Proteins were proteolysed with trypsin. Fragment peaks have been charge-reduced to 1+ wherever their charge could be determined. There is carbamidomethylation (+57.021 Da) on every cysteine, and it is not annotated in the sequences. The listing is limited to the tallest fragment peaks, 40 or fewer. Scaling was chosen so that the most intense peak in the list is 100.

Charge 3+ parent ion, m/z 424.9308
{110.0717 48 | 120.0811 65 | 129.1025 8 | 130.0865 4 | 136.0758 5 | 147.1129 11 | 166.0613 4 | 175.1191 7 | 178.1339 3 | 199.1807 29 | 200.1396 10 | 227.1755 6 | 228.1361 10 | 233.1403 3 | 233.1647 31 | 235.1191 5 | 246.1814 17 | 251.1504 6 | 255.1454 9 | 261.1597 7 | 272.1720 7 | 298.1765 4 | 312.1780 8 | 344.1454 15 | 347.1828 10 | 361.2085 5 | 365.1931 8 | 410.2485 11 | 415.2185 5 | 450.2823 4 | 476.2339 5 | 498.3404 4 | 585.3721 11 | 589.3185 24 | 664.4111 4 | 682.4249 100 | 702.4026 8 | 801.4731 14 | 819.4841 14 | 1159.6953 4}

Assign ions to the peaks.
m/z 682.4249: y6
m/z 110.0717: imm. H
m/z 199.1807: a2
m/z 819.4841: y7
m/z 801.4731: y7-H2O
m/z 585.3721: y5
m/z 410.2485: y7++
m/z 228.1361: internal LN
m/z 200.1396: internal LN-CO
m/z 255.1454: y2-NH3
m/z 365.1931: internal NIH
m/z 272.1720: y2
m/z 175.1191: y1
m/z 227.1755: b2
m/z 251.1504: internal IH
m/z 235.1191: internal HP
m/z 298.1765: internal PSL
m/z 664.4111: y6-H2O
m/z 498.3404: y4
m/z 1159.6953: y10

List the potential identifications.
LLNIHPSLLPR
Est. probability: 99%

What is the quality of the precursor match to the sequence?
The deviation from the calculated m/z of 424.9311 is -0.6 ppm.